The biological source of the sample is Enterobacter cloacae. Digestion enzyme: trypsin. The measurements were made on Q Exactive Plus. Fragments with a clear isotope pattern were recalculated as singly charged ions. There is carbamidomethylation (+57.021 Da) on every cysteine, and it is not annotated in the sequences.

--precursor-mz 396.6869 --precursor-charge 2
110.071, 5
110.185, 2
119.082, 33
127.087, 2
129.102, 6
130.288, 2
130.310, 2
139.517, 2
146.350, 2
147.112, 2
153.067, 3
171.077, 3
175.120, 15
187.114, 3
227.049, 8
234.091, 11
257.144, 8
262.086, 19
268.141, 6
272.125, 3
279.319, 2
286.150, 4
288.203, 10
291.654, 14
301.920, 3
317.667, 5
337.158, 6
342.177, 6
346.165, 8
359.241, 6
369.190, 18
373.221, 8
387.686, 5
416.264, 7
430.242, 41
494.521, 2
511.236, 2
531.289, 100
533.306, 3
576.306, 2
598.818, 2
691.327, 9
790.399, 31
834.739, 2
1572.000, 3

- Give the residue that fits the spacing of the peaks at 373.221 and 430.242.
  Here the gap is 57.021, a match for glycine (G) with its residue mass of 57.021.

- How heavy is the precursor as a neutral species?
  791.359 Da, found by subtracting 1.00728 from the m/z and multiplying the difference by 2.

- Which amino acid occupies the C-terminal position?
  Arginine (R)

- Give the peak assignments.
  531.289 = y5, 430.242 = y4, 262.086 = b2, 175.120 = y1, 234.091 = a2, 691.327 = y6, 346.165 = y6++, 373.221 = y3, 257.144 = y5-H2O++, 337.158 = y6-H2O++, 387.686 = precursor-H2O++

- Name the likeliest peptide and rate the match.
  1. TCTGPTR, probability 95%